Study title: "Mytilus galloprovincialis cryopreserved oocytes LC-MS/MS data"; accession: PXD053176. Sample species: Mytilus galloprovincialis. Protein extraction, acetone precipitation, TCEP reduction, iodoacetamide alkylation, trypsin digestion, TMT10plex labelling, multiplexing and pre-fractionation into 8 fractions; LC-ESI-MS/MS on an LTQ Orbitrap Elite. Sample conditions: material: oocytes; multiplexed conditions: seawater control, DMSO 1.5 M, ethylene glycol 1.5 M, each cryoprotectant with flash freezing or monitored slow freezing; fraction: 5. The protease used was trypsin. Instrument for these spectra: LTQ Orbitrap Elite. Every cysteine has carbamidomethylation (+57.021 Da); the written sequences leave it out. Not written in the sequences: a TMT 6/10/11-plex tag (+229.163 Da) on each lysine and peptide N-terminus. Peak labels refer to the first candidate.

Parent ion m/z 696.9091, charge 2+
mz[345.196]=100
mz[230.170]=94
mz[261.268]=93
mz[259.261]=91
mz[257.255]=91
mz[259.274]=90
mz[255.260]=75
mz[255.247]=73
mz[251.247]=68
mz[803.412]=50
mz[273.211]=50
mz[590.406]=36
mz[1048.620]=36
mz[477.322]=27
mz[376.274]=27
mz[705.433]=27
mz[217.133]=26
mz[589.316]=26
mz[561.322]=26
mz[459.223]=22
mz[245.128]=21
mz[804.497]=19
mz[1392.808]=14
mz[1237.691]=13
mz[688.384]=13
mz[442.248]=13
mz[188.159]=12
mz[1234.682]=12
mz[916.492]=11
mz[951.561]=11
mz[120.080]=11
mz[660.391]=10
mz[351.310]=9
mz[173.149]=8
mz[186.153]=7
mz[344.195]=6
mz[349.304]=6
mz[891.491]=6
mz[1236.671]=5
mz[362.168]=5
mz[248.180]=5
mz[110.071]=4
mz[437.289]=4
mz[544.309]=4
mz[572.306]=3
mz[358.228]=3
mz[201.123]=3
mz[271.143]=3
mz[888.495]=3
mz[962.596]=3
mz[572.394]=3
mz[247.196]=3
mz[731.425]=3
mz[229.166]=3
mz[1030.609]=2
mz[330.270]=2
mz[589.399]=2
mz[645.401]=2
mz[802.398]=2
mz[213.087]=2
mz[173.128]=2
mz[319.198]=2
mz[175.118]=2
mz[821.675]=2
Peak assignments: 120.080 immonium F, 230.170 tag ion, 344.195 int PFV, 345.196 b1, 362.168 int FVD, 376.274 y1, 442.248 b2, 459.223 int PFVD, 477.322 y2, 561.322 a3, 572.306 int PFVDL, 572.394 y3-H2O, 589.316 b3, 590.406 y3, 660.391 a4, 688.384 b4, 705.433 y4, 803.412 b5, 804.497 y5, 888.495 a6, 916.492 b6, 951.561 y6, 1030.609 y7-H2O, 1048.620 y7, 1392.808 prec
Top candidate: DPFVDLTK
Confidence: almost certain
PTMs: only the fixed ones; Mass error: -2.1 ppm; Intensity explained: 42%; Backbone bonds with an ion: 7 of 7; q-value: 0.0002; Source protein: Sortilin-related receptor (MGAL_10B015520, A0A8B6DU92); Protein positions: 398-405; Protein's organism: Mytilus galloprovincialis; Neutral mass: 1391.804 Da; Order not shown by the fragments: none